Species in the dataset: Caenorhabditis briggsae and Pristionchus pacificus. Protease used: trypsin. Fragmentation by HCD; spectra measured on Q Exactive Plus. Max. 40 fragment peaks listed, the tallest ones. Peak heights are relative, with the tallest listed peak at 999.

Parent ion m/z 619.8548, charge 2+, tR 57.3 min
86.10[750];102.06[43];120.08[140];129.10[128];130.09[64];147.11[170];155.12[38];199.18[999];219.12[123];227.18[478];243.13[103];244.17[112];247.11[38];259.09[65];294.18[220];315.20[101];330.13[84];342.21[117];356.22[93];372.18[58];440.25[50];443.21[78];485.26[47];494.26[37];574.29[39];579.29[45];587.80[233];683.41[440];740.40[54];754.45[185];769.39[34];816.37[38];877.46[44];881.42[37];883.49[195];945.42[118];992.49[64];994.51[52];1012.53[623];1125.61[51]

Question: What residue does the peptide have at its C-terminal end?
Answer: Residue: lysine (K).

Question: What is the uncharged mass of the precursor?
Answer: First m/z − 1.00728, then × 2: 1237.695 Da.

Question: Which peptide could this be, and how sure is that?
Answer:
1. IIEEAPASIAPK - high

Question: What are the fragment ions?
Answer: imm. L/I = 86.10, imm. E = 102.06, y1-18 = 129.10, y1-17 = 130.09, y1 = 147.11, a2 = 199.18, b2 = 227.18, int. IE = 243.13, y2 = 244.17, int. EE = 259.09, y3 = 315.20, int. EEA = 330.13, y7^2+ = 342.21, b3 = 356.22, int. IEE = 372.18, int. PASIA = 440.25, int. IEEA = 443.21, b4 = 485.26, y7 = 683.41, y8 = 754.45, y9 = 883.49, y10-18 = 994.51, y10 = 1012.53, y11 = 1125.61

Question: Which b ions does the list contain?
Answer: b2, b3 and b4.

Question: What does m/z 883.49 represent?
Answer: The ion y9 gives the peak at m/z 883.49; it corresponds to the last 9 residues (EAPASIAPK), charge 1+.

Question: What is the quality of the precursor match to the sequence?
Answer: The error is +2.6 ppm, given a calculated m/z of 619.8532.

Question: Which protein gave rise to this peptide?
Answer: Acetyl-CoA carboxylase (WBGene00095227, A0A2A6CU41, Pristionchus pacificus), residues 388 to 399.